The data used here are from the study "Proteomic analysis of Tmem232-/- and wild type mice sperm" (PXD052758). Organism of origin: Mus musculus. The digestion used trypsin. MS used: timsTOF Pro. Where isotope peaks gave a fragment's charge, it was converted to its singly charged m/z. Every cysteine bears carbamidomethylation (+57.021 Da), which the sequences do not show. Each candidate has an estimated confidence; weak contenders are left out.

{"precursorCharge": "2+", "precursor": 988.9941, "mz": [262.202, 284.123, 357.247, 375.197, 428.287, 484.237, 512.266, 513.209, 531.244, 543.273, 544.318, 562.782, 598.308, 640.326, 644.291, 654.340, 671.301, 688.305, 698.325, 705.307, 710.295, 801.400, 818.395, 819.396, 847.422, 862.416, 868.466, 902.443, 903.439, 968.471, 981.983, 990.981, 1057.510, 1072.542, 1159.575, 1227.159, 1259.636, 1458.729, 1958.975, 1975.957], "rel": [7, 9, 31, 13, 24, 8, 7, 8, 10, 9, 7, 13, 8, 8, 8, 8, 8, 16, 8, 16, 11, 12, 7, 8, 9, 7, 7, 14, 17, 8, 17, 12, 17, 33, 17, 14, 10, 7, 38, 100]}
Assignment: IFNSGADLSGITEEN[Deamidated]APLK - 0.98
Modified residues: deamidation on N15
Molecular formula: C86H137N21O32
Calculated mass: 1975.9739 Da
Error: -0.1 ppm
Bonds covered: 9 of 18
Protein: Alpha-1-antitrypsin 1-5 (Serpina1e, Q00898)
Position in protein: 329-347
Precursor neutral mass: 1975.974 Da
What each peak is: {"357.247": "y3", "428.287": "y4", "801.400": "y7", "902.443": "y8", "1072.542": "y10", "1159.575": "y11", "1458.729": "y14", "375.197": "b3", "705.307": "b7", "818.395": "b8", "654.340": "y6-H2O", "688.305": "b7-NH3", "1057.510": "b11-H2O", "284.123": "int N[Deamidated]AP"}